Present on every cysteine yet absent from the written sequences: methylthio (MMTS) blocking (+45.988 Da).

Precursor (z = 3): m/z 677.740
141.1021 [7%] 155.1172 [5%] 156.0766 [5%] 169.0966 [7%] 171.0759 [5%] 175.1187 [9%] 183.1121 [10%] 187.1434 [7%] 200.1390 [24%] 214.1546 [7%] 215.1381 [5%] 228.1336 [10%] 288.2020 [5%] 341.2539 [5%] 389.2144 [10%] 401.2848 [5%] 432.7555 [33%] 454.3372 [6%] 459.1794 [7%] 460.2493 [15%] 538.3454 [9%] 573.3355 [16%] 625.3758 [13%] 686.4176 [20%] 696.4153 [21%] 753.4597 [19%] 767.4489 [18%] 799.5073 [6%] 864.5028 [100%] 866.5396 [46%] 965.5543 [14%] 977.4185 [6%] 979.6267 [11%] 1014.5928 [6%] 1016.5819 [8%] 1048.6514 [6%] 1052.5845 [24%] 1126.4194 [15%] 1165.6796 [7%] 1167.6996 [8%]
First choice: KLVIGQGGLLSTPAASHIIR
Assignment confidence: secure
Modifications: none | Chemical formula: C91H159N27O25 | Calculated monoisotopic mass: 2030.2000 Da | Bonds covered: 14 of 19 | Protein's organism: Saccharomyces cerevisiae | Measured neutral mass: 2030.198 Da | Residues the ladder does not order: K1-V3, G5-G8
Interpreted peaks: 141.1021 int PA-CO | 169.0966 int PA | 175.1187 y1+ | 228.1336 int GGL | 288.2020 y2+ | 341.2539 b3+ | 401.2848 y3+ | 432.7555 y8++ | 454.3372 b4+ | 538.3454 y4+ | 625.3758 y5+ | 696.4153 y6+ | 753.4597 b8+ | 767.4489 y7+ | 864.5028 y8+ | 866.5396 b9+ | 965.5543 y9+ | 979.6267 b10+ | 1048.6514 b11-H2O+ | 1052.5845 y10+ | 1167.6996 b12+

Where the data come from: The origin of the sample is Saccharomyces cerevisiae. Recorded for this sample: material: whole cell lysate, affinity pulldown eluate; medium: YPD; time: mid-exponential phase. Proteolytic enzyme: trypsin. Tandem mass spectra were obtained on Q Exactive.